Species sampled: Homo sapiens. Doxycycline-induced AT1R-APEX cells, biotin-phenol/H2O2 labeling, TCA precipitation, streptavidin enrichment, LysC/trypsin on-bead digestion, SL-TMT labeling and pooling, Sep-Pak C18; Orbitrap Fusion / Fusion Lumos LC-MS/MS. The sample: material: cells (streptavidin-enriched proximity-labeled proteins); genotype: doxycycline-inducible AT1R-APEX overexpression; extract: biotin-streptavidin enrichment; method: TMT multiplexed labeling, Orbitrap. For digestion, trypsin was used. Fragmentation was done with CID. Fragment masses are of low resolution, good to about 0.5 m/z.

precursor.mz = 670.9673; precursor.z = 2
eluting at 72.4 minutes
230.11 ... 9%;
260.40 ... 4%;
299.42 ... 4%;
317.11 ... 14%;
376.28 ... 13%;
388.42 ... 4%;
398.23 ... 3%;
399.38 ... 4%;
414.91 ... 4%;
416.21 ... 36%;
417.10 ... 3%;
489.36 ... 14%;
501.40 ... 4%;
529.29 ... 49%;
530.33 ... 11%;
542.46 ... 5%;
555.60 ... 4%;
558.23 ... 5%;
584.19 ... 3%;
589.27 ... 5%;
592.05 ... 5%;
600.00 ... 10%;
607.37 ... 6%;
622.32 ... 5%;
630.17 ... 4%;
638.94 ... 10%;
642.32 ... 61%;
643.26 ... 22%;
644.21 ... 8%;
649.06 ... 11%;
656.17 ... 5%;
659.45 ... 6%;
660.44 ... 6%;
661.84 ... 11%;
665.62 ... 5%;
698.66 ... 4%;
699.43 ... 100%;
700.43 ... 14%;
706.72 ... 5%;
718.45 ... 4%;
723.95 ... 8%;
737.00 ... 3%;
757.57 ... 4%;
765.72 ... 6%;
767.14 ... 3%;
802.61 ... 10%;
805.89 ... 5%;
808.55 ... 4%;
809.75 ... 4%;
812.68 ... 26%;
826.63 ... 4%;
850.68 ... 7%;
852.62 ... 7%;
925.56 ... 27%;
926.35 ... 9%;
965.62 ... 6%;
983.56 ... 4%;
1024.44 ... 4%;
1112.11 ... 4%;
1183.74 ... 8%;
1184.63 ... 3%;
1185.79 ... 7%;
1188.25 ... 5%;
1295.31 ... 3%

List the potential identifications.
[TMT6plex]-SVILPILK[TMT6plex]
Match confidence: firm
Runners-up: none

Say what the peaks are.
317.11: b1; 376.28: y1; 398.23: b2-18; 416.21: b2; 417.10: b2 iso1; 489.36: y2; 501.40: a3; 529.29: b3; 530.33: b3 iso1; 642.32: b4; 643.26: b4 iso1; 661.84: precursor-18^2; 699.43: y4; 700.43: y4 iso1; 812.68: y5; 852.62: b6; 925.56: y6; 965.62: b7

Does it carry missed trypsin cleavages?
None.

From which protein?
SEC14 domain and spectrin repeat-containing protein 1 (SESTD1, Q86VW0), residues 4 to 11.